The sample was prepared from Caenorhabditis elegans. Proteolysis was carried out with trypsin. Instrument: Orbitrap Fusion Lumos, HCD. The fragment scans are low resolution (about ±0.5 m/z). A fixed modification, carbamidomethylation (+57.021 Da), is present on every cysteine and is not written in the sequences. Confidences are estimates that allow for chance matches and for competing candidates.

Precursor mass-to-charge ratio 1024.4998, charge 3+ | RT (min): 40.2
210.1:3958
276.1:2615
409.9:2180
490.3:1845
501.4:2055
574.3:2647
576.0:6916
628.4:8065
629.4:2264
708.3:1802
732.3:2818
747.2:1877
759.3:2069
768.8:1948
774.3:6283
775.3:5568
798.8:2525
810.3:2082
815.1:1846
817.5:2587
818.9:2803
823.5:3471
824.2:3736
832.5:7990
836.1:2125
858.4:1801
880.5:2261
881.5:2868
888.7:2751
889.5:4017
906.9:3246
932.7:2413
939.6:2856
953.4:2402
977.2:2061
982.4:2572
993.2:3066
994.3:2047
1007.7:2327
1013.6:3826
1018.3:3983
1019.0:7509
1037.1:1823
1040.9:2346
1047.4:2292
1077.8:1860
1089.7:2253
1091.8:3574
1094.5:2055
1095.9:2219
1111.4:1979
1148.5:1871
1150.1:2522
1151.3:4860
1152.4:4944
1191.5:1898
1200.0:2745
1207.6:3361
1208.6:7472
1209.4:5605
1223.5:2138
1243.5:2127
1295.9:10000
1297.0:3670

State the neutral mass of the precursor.
In daltons, 3070.478, from (m/z − 1.00728) × 3.

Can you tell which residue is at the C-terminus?
Arginine, symbol R.

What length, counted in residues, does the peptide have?
The peptide has 28 residues.

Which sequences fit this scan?
CDVDIRKDLYANTVLSGGTSMFPGIADR [almost certain]

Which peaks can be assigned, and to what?
y6 628.4, y9 993.2, y10 1094.5, y11 1151.3, y12 1208.6, y13 1295.9, b2 276.1, b4 490.3, b6 759.3, b12++ 732.3, b14++ 832.5, b16++ 932.7, y12-NH3 1191.5, y6 M+1 629.4, y9 M+1 994.3, y12 M+1 1209.4, y13 M+1 1297.0

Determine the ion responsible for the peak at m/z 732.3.
The ion b12++ gives the peak at m/z 732.3; it corresponds to the first 12 residues (CDVDIRKDLYAN), charge 2+.

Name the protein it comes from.
Actin (act-5, O45815), residues 285 to 312.

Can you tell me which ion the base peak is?
Ion y13 is the peak at m/z 1295.9: the last 13 residues (SGGTSMFPGIADR), charge 1+.